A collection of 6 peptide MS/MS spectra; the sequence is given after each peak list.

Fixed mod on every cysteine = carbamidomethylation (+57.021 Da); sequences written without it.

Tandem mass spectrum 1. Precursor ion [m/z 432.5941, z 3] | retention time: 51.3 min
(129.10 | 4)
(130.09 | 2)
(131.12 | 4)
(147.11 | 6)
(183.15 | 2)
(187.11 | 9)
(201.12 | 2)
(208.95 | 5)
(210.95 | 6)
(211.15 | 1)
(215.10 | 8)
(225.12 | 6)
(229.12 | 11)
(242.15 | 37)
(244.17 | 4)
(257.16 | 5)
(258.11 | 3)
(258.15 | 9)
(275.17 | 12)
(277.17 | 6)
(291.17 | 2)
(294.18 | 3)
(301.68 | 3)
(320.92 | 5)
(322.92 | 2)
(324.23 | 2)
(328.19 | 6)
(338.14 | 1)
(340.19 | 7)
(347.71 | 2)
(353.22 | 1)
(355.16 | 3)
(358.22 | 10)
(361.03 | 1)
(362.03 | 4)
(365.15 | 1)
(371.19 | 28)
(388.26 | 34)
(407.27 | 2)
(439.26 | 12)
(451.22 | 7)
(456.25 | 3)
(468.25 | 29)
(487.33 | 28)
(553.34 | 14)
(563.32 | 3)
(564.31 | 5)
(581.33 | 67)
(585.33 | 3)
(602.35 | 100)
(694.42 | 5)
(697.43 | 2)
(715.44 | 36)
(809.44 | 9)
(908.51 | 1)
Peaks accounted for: 147.11 -> y1 +K | 275.17 -> y2 +Q | 388.26 -> y3 +L | 487.33 -> y4 +V | 244.17 -> y4^2 | 602.35 -> y5 +D | 301.68 -> y5^2 | 715.44 -> y6 +L | 358.22 -> y6^2 | 242.15 -> b2 +LQ | 371.19 -> b3 +E | 468.25 -> b4 +P | 581.33 -> b5 +L | 694.42 -> b6 +L | 809.44 -> b7 +D | 908.51 -> b8 +V | 129.10 -> y1-H2O | 130.09 -> y1-NH3 | 257.16 -> y2-H2O | 258.15 -> y2-NH3 | 585.33 -> y5-NH3 | 697.43 -> y6-H2O | 225.12 -> b2-NH3 | 451.22 -> b4-NH3 | 563.32 -> b5-H2O | 564.31 -> b5-NH3 | 553.34 -> a5 | 183.15 -> int(PL-CO) | 187.11 -> int(DV-CO) | 201.12 -> int(LD-CO) | 211.15 -> int(PL) | 215.10 -> int(DV) | 229.12 -> int(LD) | 258.11 -> int(QE) | 324.23 -> int(PLL) | 328.19 -> int(LDV) | 340.19 -> int(EPL) | 355.16 -> int(QEP) | 439.26 -> int(PLLD) | 456.25 -> int(DVLQ)
Assignment: LQEPLLDVLQK, very strong
Precursor error: +8.3 ppm
Bond coverage: 9 of 10
Protein match: Bile acid receptor (NR1H4, Q96RI1)
Neutral mass: 1294.760 Da

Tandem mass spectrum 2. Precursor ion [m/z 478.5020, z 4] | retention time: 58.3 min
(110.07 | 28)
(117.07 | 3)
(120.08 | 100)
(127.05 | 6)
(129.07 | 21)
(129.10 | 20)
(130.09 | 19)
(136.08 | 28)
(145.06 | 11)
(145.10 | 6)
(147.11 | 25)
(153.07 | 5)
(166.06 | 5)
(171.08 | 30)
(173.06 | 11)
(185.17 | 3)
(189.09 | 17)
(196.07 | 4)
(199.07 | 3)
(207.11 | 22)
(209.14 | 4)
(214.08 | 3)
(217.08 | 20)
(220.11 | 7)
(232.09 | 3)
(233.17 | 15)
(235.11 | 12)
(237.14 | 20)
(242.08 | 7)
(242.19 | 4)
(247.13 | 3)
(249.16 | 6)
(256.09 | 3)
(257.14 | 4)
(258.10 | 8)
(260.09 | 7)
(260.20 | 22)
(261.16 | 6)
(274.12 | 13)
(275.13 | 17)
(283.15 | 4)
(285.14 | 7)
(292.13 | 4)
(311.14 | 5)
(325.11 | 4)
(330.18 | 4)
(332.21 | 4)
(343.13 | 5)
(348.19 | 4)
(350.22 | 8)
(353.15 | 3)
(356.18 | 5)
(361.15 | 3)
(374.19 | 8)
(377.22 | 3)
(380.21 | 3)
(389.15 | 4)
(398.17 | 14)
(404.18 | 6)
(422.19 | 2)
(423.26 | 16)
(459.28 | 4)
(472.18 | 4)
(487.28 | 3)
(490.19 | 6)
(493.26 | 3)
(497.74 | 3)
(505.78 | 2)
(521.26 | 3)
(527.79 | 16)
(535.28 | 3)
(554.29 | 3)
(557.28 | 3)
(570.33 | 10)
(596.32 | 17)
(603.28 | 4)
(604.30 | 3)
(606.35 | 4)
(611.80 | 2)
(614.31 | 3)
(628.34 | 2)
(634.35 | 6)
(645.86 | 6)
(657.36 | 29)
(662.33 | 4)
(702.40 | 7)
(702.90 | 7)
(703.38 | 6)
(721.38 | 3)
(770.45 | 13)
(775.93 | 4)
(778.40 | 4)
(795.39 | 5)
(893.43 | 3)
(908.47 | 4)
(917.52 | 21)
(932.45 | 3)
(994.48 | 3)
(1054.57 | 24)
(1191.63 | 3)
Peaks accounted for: 147.11 -> y1 +K | 260.20 -> y2 +L | 423.26 -> y3 +Y | 570.33 -> y4 +F | 657.36 -> y5 +S | 770.45 -> y6 +L | 917.52 -> y7 +F | 1054.57 -> y8 +H | 527.79 -> y8^2 | 1191.63 -> y9 +H | 596.32 -> y9^2 | 645.86 -> y10^2 +V | 702.40 -> y11^2 +L | 775.93 -> y12^2 +F | 217.08 -> b2 +TD | 994.48 -> b9 | 497.74 -> b9^2 | 129.10 -> y1-H2O | 130.09 -> y1-NH3 | 242.19 -> y2-H2O | 377.22 -> y6-NH3^2 | 199.07 -> b2-H2O | 256.09 -> b3-H2O | 343.13 -> b4-H2O | 490.19 -> b5-H2O | 603.28 -> b6-H2O | 662.33 -> b12-H2O^2 | 189.09 -> a2 | 117.07 -> int(GS-CO) | 127.05 -> int(GS-H2O) | 145.06 -> int(GS) | 173.06 -> int(DG) | 207.11 -> int(SF-CO) | 209.14 -> int(VH-CO) | 233.17 -> int(FL-CO) | 235.11 -> int(SF) | 237.14 -> int(VH) | 242.08 -> int(DGS-H2O) | 247.13 -> int(HH-CO) | 257.14 -> int(HF-CO) | 260.09 -> int(DGS) | 261.16 -> int(FL) | 274.12 -> int(GSF-H2O) | 275.13 -> int(HH) | 283.15 -> int(FY-CO) | 285.14 -> int(HF) | 292.13 -> int(GSF) | 311.14 -> int(FY) | 330.18 -> int(SFL-H2O) | 348.19 -> int(SFL) | 350.22 -> int(LVH) | 374.19 -> int(VHH) | 398.17 -> int(SFY) | 422.19 -> int(HHF) | 487.28 -> int(LVHH) | 535.28 -> int(HHFL) | 110.07 -> imm H | 120.08 -> imm F | 136.08 -> imm Y | 702.90 -> y11^2 iso1
Assignment: TDGSFLVHHFLSFYLK, very strong
Precursor error: +3.3 ppm
Bond coverage: 13 of 15
Protein match: Elongator complex protein 6 (ELP6, Q0PNE2)
Neutral mass: 1909.979 Da

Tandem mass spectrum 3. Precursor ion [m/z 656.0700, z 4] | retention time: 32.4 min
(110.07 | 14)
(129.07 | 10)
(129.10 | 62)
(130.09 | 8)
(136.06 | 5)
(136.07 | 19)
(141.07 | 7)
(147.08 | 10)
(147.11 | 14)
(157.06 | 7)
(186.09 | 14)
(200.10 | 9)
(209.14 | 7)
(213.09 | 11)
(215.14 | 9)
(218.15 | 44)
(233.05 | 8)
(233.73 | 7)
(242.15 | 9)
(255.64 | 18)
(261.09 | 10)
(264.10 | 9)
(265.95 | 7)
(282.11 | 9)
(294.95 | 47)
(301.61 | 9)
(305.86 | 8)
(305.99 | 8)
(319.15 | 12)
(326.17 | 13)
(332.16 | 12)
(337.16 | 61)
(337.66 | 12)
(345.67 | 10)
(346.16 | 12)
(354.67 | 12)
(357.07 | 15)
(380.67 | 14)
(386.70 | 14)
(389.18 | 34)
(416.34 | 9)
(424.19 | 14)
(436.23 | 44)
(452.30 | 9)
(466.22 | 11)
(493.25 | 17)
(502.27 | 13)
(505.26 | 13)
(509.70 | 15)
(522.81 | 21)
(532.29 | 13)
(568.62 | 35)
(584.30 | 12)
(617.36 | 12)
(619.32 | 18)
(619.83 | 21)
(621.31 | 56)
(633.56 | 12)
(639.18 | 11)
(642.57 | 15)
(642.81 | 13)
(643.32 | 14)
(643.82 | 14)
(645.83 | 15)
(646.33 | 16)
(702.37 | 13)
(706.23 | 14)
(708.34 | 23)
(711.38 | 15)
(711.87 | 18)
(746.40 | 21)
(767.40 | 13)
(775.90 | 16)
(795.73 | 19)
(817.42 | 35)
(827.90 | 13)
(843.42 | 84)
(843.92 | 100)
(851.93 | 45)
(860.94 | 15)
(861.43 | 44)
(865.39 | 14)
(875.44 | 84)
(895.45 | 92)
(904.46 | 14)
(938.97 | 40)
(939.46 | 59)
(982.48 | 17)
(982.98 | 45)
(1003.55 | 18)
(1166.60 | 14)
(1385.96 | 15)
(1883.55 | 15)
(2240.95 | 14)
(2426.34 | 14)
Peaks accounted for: 147.11 -> y1 +K | 218.15 -> y2 +A | 617.36 -> y6 | 746.40 -> y7 +E | 875.44 -> y8 +E | 1003.55 -> y9 +K | 502.27 -> y9^2 | 1166.60 -> y10 +Y | 619.32 -> y11^2 +A | 711.38 -> y13^2 +LA | 775.90 -> y14^2 +E | 200.10 -> b2 +AQ | 337.16 -> b3 +H | 436.23 -> b4 +V | 493.25 -> b5 +G | 621.31 -> b6 +Q | 708.34 -> b7 +S | 354.67 -> b7^2 | 129.10 -> y1-H2O | 130.09 -> y1-NH3 | 645.83 -> y12-H2O^2 | 646.33 -> y12-NH3^2 | 702.37 -> y13-H2O^2 | 817.42 -> y15-H2O^2 | 860.94 -> y16-H2O^2 | 861.43 -> y16-NH3^2 | 904.46 -> y17-H2O^2 | 319.15 -> b3-H2O | 345.67 -> b7-H2O^2 | 346.16 -> b7-NH3^2 | 389.18 -> b8-H2O^2 | 865.39 -> b9-NH3 | 110.07 -> imm H | 136.07 -> imm Y
Assignment: AQHVGQSSSSTELAAYKEEANTIAK selected as M+1, strong
Bond coverage: 16 of 24
Protein match: Carboxy-terminal domain RNA polymerase II polypeptide A small phosphatase 2 (CTDSP2, O14595)
Neutral mass: 2620.251 Da (M+1 peak)

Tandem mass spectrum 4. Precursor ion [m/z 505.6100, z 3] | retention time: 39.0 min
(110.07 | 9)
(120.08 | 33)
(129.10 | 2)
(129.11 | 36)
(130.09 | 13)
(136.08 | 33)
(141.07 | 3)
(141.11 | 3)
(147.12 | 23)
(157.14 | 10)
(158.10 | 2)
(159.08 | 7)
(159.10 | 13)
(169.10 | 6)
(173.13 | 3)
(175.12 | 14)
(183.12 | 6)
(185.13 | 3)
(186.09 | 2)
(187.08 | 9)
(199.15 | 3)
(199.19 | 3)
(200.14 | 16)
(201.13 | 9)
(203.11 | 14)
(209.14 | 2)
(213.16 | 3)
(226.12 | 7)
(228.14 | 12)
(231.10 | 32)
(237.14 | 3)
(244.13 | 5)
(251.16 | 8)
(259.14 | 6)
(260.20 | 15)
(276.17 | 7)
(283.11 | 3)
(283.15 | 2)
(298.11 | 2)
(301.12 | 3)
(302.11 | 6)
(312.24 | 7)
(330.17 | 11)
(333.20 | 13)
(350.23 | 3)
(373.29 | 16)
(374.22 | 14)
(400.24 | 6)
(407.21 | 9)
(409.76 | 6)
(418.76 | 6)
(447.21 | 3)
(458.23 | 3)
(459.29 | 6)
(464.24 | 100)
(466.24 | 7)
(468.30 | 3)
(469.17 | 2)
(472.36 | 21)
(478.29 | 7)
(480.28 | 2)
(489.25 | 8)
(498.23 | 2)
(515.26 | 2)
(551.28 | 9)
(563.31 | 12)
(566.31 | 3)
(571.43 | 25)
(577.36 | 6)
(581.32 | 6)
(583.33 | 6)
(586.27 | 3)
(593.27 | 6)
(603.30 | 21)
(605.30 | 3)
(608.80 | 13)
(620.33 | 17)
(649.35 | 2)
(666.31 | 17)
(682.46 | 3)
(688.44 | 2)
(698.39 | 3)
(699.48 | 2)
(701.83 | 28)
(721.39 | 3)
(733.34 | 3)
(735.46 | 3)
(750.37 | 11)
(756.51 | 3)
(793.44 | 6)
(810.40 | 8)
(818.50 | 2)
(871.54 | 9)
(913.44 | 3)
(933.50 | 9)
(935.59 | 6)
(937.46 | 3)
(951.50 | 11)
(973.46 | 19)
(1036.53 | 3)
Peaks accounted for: 147.12 -> y1 +K | 260.20 -> y2 +I | 373.29 -> y3 +L | 472.36 -> y4 +V | 571.43 -> y5 +V | 699.48 -> y6 +Q | 756.51 -> y7 +G | 871.54 -> y8 +D | 231.10 -> b2 +TE | 330.17 -> b3 +V | 458.23 -> b4 +Q | 515.26 -> b5 +G | 129.11 -> y1-H2O | 130.09 -> y1-NH3 | 682.46 -> y6-NH3 | 698.39 -> y13-H2O^2 | 498.23 -> b5-NH3 | 203.11 -> a2
Assignment: TEVQGEDGQVVLIK, strong
Precursor error: +6.2 ppm
Bond coverage: 12 of 13
Protein match: DNA-directed RNA polymerase III subunit RPC4 (POLR3D, P05423)
Neutral mass: 1513.808 Da

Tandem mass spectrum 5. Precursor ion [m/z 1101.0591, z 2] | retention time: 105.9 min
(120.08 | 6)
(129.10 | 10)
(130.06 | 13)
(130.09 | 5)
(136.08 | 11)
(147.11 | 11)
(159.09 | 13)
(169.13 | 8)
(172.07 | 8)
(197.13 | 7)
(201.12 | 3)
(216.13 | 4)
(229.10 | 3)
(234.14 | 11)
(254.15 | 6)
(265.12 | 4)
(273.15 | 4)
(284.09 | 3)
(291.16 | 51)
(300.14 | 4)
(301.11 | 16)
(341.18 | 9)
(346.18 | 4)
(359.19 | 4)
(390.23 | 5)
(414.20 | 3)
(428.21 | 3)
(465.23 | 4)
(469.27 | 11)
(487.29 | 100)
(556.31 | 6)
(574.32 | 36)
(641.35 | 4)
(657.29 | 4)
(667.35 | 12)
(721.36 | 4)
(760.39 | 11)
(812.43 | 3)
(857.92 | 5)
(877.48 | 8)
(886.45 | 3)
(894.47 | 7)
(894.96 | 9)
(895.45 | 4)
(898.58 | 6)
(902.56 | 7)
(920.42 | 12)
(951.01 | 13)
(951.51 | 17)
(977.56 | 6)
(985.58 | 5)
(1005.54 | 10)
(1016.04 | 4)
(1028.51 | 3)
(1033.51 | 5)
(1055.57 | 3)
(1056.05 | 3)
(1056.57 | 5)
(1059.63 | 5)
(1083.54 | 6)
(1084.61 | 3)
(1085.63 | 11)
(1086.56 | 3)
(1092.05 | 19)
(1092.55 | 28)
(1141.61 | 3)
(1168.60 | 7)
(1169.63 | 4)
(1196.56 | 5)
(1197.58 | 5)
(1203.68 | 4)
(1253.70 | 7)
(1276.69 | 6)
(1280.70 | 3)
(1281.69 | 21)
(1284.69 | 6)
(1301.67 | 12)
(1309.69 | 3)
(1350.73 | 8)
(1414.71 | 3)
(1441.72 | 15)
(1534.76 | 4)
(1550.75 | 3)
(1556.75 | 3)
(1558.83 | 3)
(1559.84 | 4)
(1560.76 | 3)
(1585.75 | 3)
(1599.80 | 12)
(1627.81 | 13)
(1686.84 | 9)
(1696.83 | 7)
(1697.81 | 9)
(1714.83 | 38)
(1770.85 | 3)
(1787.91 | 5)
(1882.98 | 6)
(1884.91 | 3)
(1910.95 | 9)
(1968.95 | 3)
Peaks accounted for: 147.11 -> y1 +K | 234.14 -> y2 +S | 291.16 -> y3 +G | 390.23 -> y4 +V | 487.29 -> y5 +P | 574.32 -> y6 +S | 760.39 -> y7 +W | 920.42 -> y8 +C | 1033.51 -> y9 +L | 1196.56 -> y10 +Y | 1534.76 -> y13 +PIQ | 1787.91 -> y15 +PR | 951.01 -> y16^2 +L | 172.07 -> b2 +GN | 301.11 -> b3 +E | 414.20 -> b4 +L | 667.35 -> b6 +PR | 877.48 -> b8 +PI | 1005.54 -> b9 +Q | 1168.60 -> b10 +Y | 1281.69 -> b11 +L | 641.35 -> b11^2 | 1441.72 -> b12 +C | 721.36 -> b12^2 | 1627.81 -> b13 +W | 1714.83 -> b14 +S | 857.92 -> b14^2 | 1910.95 -> b16 +PV | 129.10 -> y1-H2O | 130.09 -> y1-NH3 | 216.13 -> y2-H2O | 273.15 -> y3-H2O | 469.27 -> y5-H2O | 556.31 -> y6-H2O | 1882.98 -> y16-H2O | 284.09 -> b3-NH3 | 1696.83 -> b14-H2O | 1697.81 -> b14-NH3 | 1253.70 -> a11 | 1599.80 -> a13 | 1686.84 -> a14 | 1092.05 -> precursor-H2O^2 | 1092.55 -> precursor-NH3^2 | 169.13 -> int(PV-CO) | 197.13 -> int(PV) | 254.15 -> int(PVG) | 341.18 -> int(SPVG) | 136.08 -> imm Y | 159.09 -> imm W | 951.51 -> y16^2 iso1
Assignment: GNELPRPIQYLCWSPVGSK, very strong
Precursor error: -2.8 ppm
Bond coverage: 15 of 18
Protein match: Prolyl endopeptidase FAP (FAP, Q12884)
Neutral mass: 2200.104 Da

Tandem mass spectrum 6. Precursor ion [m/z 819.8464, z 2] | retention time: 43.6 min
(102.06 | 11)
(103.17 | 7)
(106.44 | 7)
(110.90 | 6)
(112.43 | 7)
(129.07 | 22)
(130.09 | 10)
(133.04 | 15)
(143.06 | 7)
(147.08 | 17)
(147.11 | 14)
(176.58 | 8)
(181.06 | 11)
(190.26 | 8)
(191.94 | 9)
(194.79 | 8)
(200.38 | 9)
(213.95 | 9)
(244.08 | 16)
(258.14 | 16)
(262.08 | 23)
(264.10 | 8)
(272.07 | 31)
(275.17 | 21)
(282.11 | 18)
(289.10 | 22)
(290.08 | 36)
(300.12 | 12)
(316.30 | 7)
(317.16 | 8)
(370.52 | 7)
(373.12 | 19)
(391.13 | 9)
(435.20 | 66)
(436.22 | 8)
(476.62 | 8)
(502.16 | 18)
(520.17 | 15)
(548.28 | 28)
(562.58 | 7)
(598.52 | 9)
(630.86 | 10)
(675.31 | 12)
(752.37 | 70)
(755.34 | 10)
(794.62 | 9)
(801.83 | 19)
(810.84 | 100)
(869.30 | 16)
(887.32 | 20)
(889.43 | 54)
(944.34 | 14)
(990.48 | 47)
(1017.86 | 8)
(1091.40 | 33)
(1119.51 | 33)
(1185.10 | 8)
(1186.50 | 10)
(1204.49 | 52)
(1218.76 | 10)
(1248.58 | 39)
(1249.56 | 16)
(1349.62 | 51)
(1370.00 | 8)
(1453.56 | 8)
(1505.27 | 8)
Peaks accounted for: 147.11 -> y1 +K | 275.17 -> y2 +Q | 435.20 -> y3 +C | 548.28 -> y4 +I | 752.37 -> y6 +GF | 889.43 -> y7 +H | 990.48 -> y8 +T | 1119.51 -> y9 +E | 1248.58 -> y10 +E | 1349.62 -> y11 +T | 675.31 -> y11^2 | 755.34 -> y12^2 +C | 290.08 -> b2 +[Acetyl]-SC | 391.13 -> b3 +T | 520.17 -> b4 +E | 887.32 -> b7 +ETH | 944.34 -> b8 +G | 1091.40 -> b9 +F | 1204.49 -> b10 +I | 130.09 -> y1-NH3 | 258.14 -> y2-NH3 | 272.07 -> b2-H2O | 373.12 -> b3-H2O | 502.16 -> b4-H2O | 869.30 -> b7-H2O | 1186.50 -> b10-H2O | 102.06 -> a1 | 262.08 -> a2 | 810.84 -> precursor-H2O^2 | 289.10 -> int(CQ) | 133.04 -> imm C(cam)
Assignment: [Acetyl]-SCTEETHGFICQK, very strong
Precursor error: -1.9 ppm
Bond coverage: 12 of 12
Protein match: C-type mannose receptor 2 (MRC2, Q9UBG0)
Neutral mass: 1637.678 Da

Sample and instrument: Organism: Homo sapiens. Protease used: trypsin. Fragmentation type: HCD.